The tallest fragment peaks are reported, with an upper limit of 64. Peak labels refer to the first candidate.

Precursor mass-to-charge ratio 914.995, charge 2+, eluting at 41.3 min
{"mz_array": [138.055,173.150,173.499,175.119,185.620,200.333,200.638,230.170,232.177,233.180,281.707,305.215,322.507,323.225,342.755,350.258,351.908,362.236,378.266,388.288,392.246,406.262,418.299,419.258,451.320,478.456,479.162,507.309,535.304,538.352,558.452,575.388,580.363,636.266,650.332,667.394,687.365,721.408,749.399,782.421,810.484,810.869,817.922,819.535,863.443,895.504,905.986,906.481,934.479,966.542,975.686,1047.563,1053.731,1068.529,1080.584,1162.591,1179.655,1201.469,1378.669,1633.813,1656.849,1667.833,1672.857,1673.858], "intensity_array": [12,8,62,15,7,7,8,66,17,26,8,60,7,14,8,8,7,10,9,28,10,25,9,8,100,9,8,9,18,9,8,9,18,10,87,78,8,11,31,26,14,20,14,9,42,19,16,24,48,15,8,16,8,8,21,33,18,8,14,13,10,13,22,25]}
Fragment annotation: 451.320 [y1+], 580.363 [y2+], 667.394 [y3+], 782.421 [y4+], 895.504 [y5+], 966.542 [y6+], 1080.584 [y7+], 1179.655 [y8+], 406.262 [b1+], 535.304 [b2+], 650.332 [b3+], 749.399 [b4+], 863.443 [b5+], 934.479 [b6+], 1047.563 [b7+], 1162.591 [b8+], 1378.669 [b10+], 378.266 [a1+], 507.309 [a2+], 721.408 [a4+], 905.986 [precursor-H2O++], 906.481 [precursor-NH3++], 305.215 [cleaved tag]
Proposed peptide: (+304.21)-TEDVNALDSEK(+304.21) (99%)
Molecular formula: C65[13C]14H131N15[15N]4O29 | Monoisotopic mass: 1827.9711 Da | Share of listed intensity explained: 56% | Bond coverage: 10 of 10 | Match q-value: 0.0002 | Measured neutral mass: 1827.975 Da

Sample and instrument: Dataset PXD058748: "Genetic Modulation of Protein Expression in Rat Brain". The material is from Rattus norvegicus. Sample details: material: whole brain. The peptides result from digestion with trypsin. Fragmentation was carried out by HCD, with Orbitrap Fusion as the instrument.